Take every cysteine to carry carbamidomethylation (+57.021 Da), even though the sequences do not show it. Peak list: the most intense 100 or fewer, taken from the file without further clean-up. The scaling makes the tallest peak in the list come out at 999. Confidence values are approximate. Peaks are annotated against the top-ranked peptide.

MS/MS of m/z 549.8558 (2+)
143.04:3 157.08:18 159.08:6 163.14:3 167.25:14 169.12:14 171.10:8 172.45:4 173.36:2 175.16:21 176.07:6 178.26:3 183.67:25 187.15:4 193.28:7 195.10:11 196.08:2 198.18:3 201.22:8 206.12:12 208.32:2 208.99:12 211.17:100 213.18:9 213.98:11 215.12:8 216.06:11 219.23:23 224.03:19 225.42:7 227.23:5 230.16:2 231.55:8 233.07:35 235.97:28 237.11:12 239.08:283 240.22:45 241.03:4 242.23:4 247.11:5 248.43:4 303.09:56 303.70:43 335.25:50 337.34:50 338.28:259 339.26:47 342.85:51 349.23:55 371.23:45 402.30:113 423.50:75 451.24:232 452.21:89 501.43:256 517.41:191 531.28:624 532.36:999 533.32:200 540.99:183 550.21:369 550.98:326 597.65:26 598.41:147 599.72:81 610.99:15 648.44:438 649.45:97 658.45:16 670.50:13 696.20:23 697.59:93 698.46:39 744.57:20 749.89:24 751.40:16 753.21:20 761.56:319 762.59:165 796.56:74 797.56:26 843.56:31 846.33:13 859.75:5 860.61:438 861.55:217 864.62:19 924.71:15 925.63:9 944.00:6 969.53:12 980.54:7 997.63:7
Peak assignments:
- 175.16: y1+ +R
- 303.09: y2+ +Q
- 402.30: y3+ +V
- 501.43: y4+ +V
- 648.44: y5+ +F
- 761.56: y6+ +L
- 860.61: y7+ +V
- 239.08: b2+ +[Delta:H(2)C(2)]-VL
- 338.28: b3+ +V
- 451.24: b4+ +L
- 598.41: b5+ +F
- 697.59: b6+ +V
- 796.56: b7+ +V
- 744.57: y6-NH3+
- 843.56: y7-NH3+
- 211.17: a2+
- 540.99: p-H2O++
- 452.21: b4+ isotope
- 649.45: y5+ isotope
- 698.46: b6+ isotope
- 762.59: y6+ isotope
- 797.56: b7+ isotope
- 861.55: y7+ isotope
Best match: [Delta:H(2)C(2)]-VLVLFVVQR, 0.85
PTMs: an acetaldehyde adduct on the N-terminus
Monoisotopic mass: 1097.6961 Da
Mass error: +0.9 ppm
Backbone bonds with an ion: 7 of 8
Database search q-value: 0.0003
Precursor neutral mass: 1097.697 Da
Residues whose order the peaks leave open: V1-L2

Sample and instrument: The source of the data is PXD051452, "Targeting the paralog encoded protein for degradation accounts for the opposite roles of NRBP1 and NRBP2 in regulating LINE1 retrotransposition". Sample species: Homo sapiens. Sample conditions: strain: MCF-7; material: cells; extract: immunoprecipitate, in-gel trypsin digest. The proteins underwent trypsin digestion. The fragment scans are low resolution (about ±0.5 m/z).